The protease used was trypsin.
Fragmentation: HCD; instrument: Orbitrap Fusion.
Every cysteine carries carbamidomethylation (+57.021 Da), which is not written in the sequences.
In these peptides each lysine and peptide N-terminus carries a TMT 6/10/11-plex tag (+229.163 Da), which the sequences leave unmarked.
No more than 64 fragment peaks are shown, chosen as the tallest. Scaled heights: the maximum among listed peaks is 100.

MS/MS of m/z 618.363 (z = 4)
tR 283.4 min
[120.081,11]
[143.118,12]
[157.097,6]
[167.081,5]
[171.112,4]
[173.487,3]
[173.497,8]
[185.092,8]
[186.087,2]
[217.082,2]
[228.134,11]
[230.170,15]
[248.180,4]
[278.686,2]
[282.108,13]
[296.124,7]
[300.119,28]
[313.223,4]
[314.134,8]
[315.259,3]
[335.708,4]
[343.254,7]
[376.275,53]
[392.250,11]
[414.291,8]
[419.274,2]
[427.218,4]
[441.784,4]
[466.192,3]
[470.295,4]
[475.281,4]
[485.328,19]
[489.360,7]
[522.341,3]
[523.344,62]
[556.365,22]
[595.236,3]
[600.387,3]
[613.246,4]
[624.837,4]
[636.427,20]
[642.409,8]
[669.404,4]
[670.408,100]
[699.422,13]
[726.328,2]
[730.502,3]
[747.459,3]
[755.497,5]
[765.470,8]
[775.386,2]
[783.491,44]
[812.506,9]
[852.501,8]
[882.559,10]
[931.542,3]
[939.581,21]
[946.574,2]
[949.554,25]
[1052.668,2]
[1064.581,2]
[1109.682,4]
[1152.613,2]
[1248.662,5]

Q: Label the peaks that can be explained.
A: 120.081 (F immonium), 143.118 (int GI-CO), 157.097 (int VG), 167.081 (int PS-H2O), 171.112 (int GI), 185.092 (int PS), 186.087 (int AN), 217.082 (int SE), 228.134 (int NL), 230.170 (intact tag), 282.108 (int PSD-H2O), 296.124 (int PSE-H2O), 300.119 (int PSD), 314.134 (int PSE), 315.259 (a1), 343.254 (b1), 376.275 (y1), 414.291 (b2), 427.218 (int PSEL), 475.281 (y6(2+)), 485.328 (b3), 523.344 (y2), 556.365 (b4), 613.246 (int PSDPSE), 624.837 (y9(2+)), 636.427 (y3), 642.409 (a5), 670.408 (b5), 747.459 (y4-H2O), 755.497 (a6), 765.470 (y4), 783.491 (b6), 852.501 (y5), 882.559 (b7), 931.542 (y6-H2O), 939.581 (b8), 949.554 (y6), 1052.668 (b9), 1064.581 (y7), 1109.682 (b10), 1248.662 (y9)

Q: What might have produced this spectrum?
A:
1) IAAANLVGIGLPSDPSELFK | 0.99

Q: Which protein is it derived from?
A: Myomesin 2 (MYOM2, A0A8D1E6J6), residues 807 to 826 (shared; other genes: 1).

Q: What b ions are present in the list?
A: b1, b2, b3, b4, b5, b6, b7, b8, b9 and b10.